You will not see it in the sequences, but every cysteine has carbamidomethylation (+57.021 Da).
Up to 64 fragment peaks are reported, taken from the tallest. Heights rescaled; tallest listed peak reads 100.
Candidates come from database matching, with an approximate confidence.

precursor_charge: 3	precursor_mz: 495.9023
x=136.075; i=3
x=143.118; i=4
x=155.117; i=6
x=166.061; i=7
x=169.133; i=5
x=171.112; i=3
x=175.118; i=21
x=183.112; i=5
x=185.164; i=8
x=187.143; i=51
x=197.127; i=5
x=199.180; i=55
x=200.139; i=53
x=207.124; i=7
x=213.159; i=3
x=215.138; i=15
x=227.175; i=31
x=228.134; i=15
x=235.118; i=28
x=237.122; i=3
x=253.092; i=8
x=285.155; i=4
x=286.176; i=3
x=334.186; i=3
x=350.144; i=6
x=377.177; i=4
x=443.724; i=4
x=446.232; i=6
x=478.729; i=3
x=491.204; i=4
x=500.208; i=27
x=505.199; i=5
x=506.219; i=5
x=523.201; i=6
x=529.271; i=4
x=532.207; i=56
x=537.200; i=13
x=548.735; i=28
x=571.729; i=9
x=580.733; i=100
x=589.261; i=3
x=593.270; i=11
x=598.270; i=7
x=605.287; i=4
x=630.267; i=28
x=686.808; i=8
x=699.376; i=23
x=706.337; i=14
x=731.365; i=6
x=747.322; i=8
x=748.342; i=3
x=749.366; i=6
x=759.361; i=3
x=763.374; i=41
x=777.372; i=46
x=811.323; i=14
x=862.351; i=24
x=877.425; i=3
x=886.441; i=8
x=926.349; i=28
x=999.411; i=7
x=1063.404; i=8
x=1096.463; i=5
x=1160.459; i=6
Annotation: y1 +R 175.118, y3 +SD 377.177, y7 811.323, y8 +D 926.349, y9 +H 1063.404, y9++ 532.207, y10 +P 1160.459, y10++ 580.733, y11++ +V 630.267, y12++ +L 686.808, b2 +IL 227.175, y7-CH4SO 747.322, y8-CH4SO 862.351, y9-CH4SO 999.411, y9-CH4SO++ 500.208, y9-H2O++ 523.201, y10-CH4SO 1096.463, y10-CH4SO++ 548.735, y10-H2O++ 571.729, y11-CH4SO++ 598.270, a2 199.180, int. VPH 334.186, int. PHD 350.144
Peptide: ILVPHDGTEM(+15.99)SDR (prob. 0.98)
Mods: oxidation on M10
Precursor mass error: -5.3 ppm
Matched intensity: 52%
Precursor neutral mass: 1484.685 Da
Residues the ladder does not order: G7-M10, S11-D12

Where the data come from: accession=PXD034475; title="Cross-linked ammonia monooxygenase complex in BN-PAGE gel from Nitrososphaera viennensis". The sample under study is from Nitrososphaera viennensis EN76. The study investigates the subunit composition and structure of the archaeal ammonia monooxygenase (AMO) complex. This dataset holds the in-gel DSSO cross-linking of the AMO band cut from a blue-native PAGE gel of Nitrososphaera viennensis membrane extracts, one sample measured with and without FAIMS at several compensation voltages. Conditions of this sample: strain: EN76; material: membrane protein complex (ammonia monooxygenase band); treatment: DSSO cross-linking; medium: freshwater medium with ammonium chloride and pyruvate, continuous culture; extract: DDM membrane extract, BN-PAGE band 7. The proteins had been digested by trypsin. Fragmentation by HCD; spectra measured on Q Exactive HF.